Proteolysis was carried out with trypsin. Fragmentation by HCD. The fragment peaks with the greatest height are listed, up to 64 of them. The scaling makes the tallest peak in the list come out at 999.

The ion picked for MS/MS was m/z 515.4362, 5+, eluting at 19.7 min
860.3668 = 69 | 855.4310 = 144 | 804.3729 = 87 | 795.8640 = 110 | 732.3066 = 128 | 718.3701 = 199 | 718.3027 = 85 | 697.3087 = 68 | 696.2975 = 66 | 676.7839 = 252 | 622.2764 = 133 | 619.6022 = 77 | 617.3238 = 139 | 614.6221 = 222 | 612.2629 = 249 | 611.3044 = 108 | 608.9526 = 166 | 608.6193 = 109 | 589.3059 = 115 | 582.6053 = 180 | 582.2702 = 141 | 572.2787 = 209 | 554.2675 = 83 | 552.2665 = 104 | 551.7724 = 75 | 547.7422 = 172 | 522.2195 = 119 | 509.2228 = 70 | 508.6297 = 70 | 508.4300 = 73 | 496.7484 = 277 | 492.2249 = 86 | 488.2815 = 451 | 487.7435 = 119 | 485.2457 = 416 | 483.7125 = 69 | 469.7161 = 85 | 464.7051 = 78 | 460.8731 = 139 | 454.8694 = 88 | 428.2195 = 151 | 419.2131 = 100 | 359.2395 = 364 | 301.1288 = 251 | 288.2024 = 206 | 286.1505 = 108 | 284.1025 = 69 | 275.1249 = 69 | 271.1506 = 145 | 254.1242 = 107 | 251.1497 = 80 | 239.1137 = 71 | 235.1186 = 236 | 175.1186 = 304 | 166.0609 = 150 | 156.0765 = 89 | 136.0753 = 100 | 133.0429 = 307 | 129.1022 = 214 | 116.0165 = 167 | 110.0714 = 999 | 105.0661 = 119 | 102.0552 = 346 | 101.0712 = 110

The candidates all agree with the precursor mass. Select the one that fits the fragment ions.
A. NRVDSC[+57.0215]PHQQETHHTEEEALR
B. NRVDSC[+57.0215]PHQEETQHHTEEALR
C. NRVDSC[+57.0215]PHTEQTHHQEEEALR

Option B, NRVDSC[+57.0215]PHQEETQHHTEEALR. Matched b and y ions stand at 14 for A, 21 for B and 13 for C.

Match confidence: 99%
Assignments: {"110.07": "immonium H", "488.28": "y(4)", "485.25": "b(4)", "359.24": "y(3)", "102.06": "immonium E", "133.04": "immonium C(cam)", "175.12": "y(1)", "496.75": "y(8)^2+", "676.78": "b(11)^2+", "612.26": "b(10)^2+", "235.12": "int. PH", "614.62": "y(15)^3+", "572.28": "b(5)", "288.20": "y(2)", "718.37": "y(6)", "582.61": "y(14)^3+ isotope", "547.74": "b(9)^2+", "428.22": "y(7)^2+", "271.15": "b(2)", "855.43": "y(7)", "582.27": "y(14)^3+", "617.32": "y(5)", "732.31": "b(6)", "487.74": "y(8)-18^2+", "101.07": "immonium Q", "795.86": "y(13)-17^2+", "611.30": "y(10)^2+", "254.12": "b(2)-17", "552.27": "y(9)-17^2+", "419.21": "y(7)-18^2+", "804.37": "y(13)^2+", "718.30": "b(12)-18^2+", "554.27": "b(5)-18", "551.77": "y(9)-18^2+", "239.11": "int. HT", "275.12": "int. HH", "483.71": "b(8)^2+"}